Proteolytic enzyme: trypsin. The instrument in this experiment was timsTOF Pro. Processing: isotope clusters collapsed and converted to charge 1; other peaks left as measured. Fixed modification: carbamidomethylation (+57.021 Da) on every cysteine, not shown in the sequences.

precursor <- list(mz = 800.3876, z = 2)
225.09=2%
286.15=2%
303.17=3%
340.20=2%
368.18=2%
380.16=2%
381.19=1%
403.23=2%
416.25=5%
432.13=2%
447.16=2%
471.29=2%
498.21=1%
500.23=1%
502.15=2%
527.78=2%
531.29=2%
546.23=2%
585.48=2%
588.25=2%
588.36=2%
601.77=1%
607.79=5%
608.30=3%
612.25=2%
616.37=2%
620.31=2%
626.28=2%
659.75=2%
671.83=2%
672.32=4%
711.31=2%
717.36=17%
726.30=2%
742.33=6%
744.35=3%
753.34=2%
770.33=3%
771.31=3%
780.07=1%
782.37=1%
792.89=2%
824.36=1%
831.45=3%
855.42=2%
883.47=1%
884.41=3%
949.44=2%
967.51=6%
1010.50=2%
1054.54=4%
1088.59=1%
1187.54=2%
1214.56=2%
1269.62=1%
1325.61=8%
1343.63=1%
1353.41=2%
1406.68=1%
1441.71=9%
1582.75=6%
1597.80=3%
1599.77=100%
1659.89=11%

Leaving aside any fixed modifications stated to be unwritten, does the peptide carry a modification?
No modifications to list.

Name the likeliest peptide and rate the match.
* SAVQCSHLWDIAGR (99%)

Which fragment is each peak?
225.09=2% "unassigned"
286.15=2% "y3-NH3"
303.17=3% "y3"
340.20=2% "unassigned"
368.18=2% "unassigned"
380.16=2% "unassigned"
381.19=1% "unassigned"
403.23=2% "unassigned"
416.25=5% "y4"
432.13=2% "unassigned"
447.16=2% "unassigned"
471.29=2% "unassigned"
498.21=1% "internal CSHL"
500.23=1% "unassigned"
502.15=2% "unassigned"
527.78=2% "y9²⁺"
531.29=2% "y5"
546.23=2% "b5"
585.48=2% "unassigned"
588.25=2% "unassigned"
588.36=2% "unassigned"
601.77=1% "unassigned"
607.79=5% "y10²⁺"
608.30=3% "unassigned"
612.25=2% "unassigned"
616.37=2% "unassigned"
620.31=2% "unassigned"
626.28=2% "unassigned"
659.75=2% "unassigned"
671.83=2% "y11²⁺"
672.32=4% "unassigned"
711.31=2% "unassigned"
717.36=17% "y6"
726.30=2% "unassigned"
742.33=6% "unassigned"
744.35=3% "unassigned"
753.34=2% "unassigned"
770.33=3% "b7"
771.31=3% "unassigned"
780.07=1% "unassigned"
782.37=1% "unassigned"
792.89=2% "unassigned"
824.36=1% "unassigned"
831.45=3% "unassigned"
855.42=2% "unassigned"
883.47=1% "unassigned"
884.41=3% "unassigned"
949.44=2% "unassigned"
967.51=6% "y8"
1010.50=2% "unassigned"
1054.54=4% "y9"
1088.59=1% "unassigned"
1187.54=2% "unassigned"
1214.56=2% "y10"
1269.62=1% "unassigned"
1325.61=8% "y11-NH3"
1343.63=1% "unassigned"
1353.41=2% "unassigned"
1406.68=1% "unassigned"
1441.71=9% "y12"
1582.75=6% "unassigned"
1597.80=3% "unassigned"
1599.77=100% "precursor"
1659.89=11% "unassigned"

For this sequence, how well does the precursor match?
A theoretical m/z of 800.3885 puts the error at -1.1 ppm.

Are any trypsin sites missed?
None present.